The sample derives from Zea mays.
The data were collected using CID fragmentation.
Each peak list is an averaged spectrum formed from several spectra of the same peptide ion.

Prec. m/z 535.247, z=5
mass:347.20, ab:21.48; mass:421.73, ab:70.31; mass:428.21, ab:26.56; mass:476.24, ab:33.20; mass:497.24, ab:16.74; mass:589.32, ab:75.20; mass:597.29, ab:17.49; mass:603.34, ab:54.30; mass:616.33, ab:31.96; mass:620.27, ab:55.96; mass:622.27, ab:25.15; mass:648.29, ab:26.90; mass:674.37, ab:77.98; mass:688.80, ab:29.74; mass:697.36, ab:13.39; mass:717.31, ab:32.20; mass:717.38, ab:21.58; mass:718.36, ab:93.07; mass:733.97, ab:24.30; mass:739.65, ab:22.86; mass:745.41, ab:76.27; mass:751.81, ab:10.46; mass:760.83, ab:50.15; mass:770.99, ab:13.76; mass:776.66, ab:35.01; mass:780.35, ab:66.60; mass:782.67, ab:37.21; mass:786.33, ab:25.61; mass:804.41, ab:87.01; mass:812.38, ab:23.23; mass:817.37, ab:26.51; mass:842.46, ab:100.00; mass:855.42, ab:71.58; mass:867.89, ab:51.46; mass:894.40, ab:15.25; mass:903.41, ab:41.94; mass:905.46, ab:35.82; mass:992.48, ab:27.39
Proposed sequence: INVEC(+57.02)NHATLSGHSC(+57.02)HHELETAR (prob. 0.99)
Molecular formula: C108H170N38O38S2
Stretches of unproven order: I1-V3, C5-N6, L10-G12, H13-C15, T21-R23
Peak annotations: y3 +TAR at 347.20 | y4 +E at 476.24 | y5 +L at 589.32 | y6 +E at 718.36 | y7 +H at 855.42 | y7++ at 428.21 | y8 +H at 992.48 | y11++ +HSC(+57.02) at 688.80 | y14++ +LSG at 817.37 | y15++ +T at 867.89 | y16++ +A at 903.41 | y17+++ +H at 648.29 | y19+++ +C(+57.02)N at 739.65 | y20+++ +E at 782.67 | y16-H2O++ at 894.40